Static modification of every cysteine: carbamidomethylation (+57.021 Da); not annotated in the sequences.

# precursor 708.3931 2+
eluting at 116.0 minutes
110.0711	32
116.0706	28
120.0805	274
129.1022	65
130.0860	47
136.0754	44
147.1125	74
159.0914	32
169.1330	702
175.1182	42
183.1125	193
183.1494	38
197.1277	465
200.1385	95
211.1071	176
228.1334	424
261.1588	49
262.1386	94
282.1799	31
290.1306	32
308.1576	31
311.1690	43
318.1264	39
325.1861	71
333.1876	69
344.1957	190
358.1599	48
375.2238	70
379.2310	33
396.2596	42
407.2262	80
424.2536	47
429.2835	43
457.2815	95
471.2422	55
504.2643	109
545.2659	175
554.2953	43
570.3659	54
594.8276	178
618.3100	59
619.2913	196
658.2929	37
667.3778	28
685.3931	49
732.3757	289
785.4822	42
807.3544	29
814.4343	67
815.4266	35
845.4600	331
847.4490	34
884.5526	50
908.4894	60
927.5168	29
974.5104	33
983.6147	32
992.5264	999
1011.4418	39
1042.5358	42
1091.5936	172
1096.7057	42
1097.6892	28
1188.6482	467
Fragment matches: {"y1 +K": 147.1125, "y2 +D": 262.1386, "y3 +I": 375.2238, "y4 +E": 504.2643, "y5 +D": 619.2913, "y6 +L": 732.3757, "y7 +L": 845.4600, "y8 +F": 992.5264, "y9 +V": 1091.5936, "y10 +P": 1188.6482, "y10²⁺": 594.8276, "b2 +LN": 228.1334, "b3 +P": 325.1861, "b4 +V": 424.2536, "y1-H2O": 129.1022, "y1-NH3": 130.0860, "y8-H2O": 974.5104, "b2-NH3": 211.1071, "b3-NH3": 308.1576, "b4-NH3": 407.2262, "b5-NH3": 554.2953, "b6-NH3": 667.3778, "a2": 200.1385, "a4": 396.2596, "internal-PV-CO": 169.1330, "internal-PV": 197.1277, "internal-FL": 261.1588, "internal-NPV": 311.1690, "internal-PVF": 344.1957, "internal-LDE": 358.1599, "internal-PVFL": 457.2815, "internal-LLDE": 471.2422, "internal-PVFLL": 570.3659, "internal-PVFLLD": 685.3931, "imm(F)": 120.0805}
Sequences that fit:
* LNPVFLLDEIDK	confident
Elemental formula: C66H106N14O20
Precursor error: +0.6 ppm
Bond coverage: 10 of 11
Source protein: Lon protease (lon, A0ABM5LZH6)
Taxon: Bacillus atrophaeus
Order not fixed by the main ion series: L1-N2

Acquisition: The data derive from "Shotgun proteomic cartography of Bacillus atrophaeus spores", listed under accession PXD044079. Sample: Bacillus atrophaeus ATCC 9372. Sample conditions: strain: ATCC 9372; material: spores; extract: SDS-PAGE single band, trypsin digest. Enzyme: trypsin. The experiment used Q Exactive HF as its mass spectrometer.